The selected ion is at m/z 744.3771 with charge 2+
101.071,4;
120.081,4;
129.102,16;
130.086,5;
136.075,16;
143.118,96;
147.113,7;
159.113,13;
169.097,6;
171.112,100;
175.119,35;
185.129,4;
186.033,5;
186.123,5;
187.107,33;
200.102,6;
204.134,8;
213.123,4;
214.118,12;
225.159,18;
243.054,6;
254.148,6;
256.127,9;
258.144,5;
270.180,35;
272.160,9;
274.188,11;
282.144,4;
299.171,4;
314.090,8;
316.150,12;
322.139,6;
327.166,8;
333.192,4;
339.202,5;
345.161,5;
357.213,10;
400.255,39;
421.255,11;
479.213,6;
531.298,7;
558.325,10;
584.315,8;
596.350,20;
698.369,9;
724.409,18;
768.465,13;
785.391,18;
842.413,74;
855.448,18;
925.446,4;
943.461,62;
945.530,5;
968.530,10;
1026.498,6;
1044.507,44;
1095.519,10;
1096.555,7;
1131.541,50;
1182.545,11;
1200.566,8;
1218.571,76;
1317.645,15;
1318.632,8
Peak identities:
120.081: F immonium
136.075: Y immonium
143.118: a2
159.113: int(VS-CO)
169.097: int(VS-H2O)
171.112: b2
175.119: y1
187.107: int(VS)
270.180: b3
274.188: y2
339.202: b4-H2O
357.213: b4
421.255: y3
584.315: y4
785.391: y6
842.413: y7
925.446: y8-H2O
943.461: y8
1026.498: y9-H2O
1044.507: y9
1131.541: y10
1200.566: y11-H2O
1218.571: y11
1317.645: y12
Top hit: GIVSSTTGSNYFVR
Confidence in the match: very high, 99%
Mods: none
Formula: C65H102N18O22
Cleavages seen: 11 of 13
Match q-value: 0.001

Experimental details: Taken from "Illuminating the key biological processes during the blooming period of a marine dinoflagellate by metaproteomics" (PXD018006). The biological source of the sample is Prorocentrum donghaiense. Experimental condition: material: cells (field phytoplankton); setting: coastal sea, dinoflagellate bloom area; extract: tryptic peptides, high-pH reversed-phase fraction. Proteins were proteolysed with trypsin. Instrument = Q Exactive HF; fragmentation = HCD.